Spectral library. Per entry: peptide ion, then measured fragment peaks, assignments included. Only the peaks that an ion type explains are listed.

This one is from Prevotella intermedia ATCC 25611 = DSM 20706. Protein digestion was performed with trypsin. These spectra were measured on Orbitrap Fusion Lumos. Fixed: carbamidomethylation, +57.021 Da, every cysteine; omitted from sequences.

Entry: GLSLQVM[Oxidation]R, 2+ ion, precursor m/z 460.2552
86.096 326 imm L/I
101.071 52 imm Q
143.118 999 a2
171.113 336 b2
173.128 324 LS-CO internal
175.119 120 y1
183.113 21 LS-H2O internal
201.124 101 LS internal
240.135 140 b3-H2O
242.150 32 LQ internal
258.145 135 b3
258.157 31 y2-CH4SO
275.145 23 y4++
322.155 83 y2
329.183 32 SLQ internal
331.687 25 y5++
353.218 38 b4-H2O
357.225 149 y3-CH4SO
366.197 26 y6-H2O++
421.223 230 y3
485.284 391 y4-CH4SO
531.271 24 y4-H2O
532.255 73 y4-NH3
549.282 479 y4
598.368 193 y5-CH4SO
662.366 148 y5
685.399 665 y6-CH4SO
749.397 388 y6
Assignment confidence: almost certain

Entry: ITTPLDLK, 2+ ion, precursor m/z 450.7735
84.080 90 imm K-NH3
86.096 999 imm L/I
129.102 302 y1-H2O
130.086 136 y1-NH3
147.113 236 y1
187.144 448 a2
197.129 276 b2-H2O
199.108 502 TP internal
215.139 266 b2
260.197 430 y2
293.184 189 y5++
298.176 119 b3-H2O
326.171 481 PLD internal
375.225 205 y3
427.219 135 TPLD internal
439.254 86 PLDL internal
585.362 674 y5
686.409 378 y6
787.458 315 y7
Assignment confidence: almost certain